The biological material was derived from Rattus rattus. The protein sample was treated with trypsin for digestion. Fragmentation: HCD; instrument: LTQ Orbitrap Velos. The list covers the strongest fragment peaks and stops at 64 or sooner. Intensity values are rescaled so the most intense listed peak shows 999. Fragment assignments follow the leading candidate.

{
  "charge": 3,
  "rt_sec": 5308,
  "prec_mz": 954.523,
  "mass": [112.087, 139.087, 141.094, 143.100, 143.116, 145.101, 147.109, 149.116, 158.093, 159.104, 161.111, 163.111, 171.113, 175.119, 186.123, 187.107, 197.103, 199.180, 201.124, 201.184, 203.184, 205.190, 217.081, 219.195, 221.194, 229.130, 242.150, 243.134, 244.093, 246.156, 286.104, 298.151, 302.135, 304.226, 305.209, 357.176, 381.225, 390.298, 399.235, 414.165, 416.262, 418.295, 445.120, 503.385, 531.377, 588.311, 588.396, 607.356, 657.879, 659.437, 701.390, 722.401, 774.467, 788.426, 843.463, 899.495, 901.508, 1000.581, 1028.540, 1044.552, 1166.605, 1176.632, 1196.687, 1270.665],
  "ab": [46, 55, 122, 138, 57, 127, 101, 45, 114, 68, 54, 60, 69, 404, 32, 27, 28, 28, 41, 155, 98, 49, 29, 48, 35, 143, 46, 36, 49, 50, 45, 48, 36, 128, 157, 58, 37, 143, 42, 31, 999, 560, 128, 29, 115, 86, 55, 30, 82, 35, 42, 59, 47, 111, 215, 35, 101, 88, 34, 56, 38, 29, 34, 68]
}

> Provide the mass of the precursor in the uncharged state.
Neutral mass = 3 × (m/z − 1.00728) = 2860.547 Da.

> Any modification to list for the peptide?
Yes. Present: an iTRAQ 8-plex tag on the N-terminus.

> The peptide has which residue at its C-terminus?
Residue: arginine (R).

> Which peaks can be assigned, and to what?
imm(R-NH3) = 112.087, LG-CO internal = 143.116, y1-NH3 = 158.093, LG internal = 171.113, y1 = 175.119, SV internal = 187.107, LS internal = 201.124, DT internal = 217.081, y2-NH3 = 229.130, LGA internal = 242.150, LE internal = 243.134, GAD internal = 244.093, y2 = 246.156, SVD internal = 302.135, tag ion = 305.209, LGAD internal = 357.176, a1 = 390.298, y4-NH3 = 399.235, y4 = 416.262, b1 = 418.295, a2 = 503.385, b2 = 531.377, y6 = 588.311, b3 = 588.396, y12^2+ = 607.356, y13^2+ = 657.879, b4 = 659.437, y7 = 701.390, y14^2+ = 722.401, b5 = 774.467, y8 = 788.426, y16^2+ = 843.463, y9 = 901.508, y10 = 1000.581, y20^2+ = 1044.552, b9 = 1176.632, y12-NH3 = 1196.687

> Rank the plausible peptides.
(+304.21)-ILGADTSVDLEETGRVLSIGDGIAR (confidence 99%)

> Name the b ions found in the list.
b1, b2, b3, b4, b5 and b9.

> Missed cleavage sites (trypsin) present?
Missed sites: 1, after R15.

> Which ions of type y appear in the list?
y1, y2, y4, y6, y7, y8, y9, y10, y12, y13, y14, y16 and y20.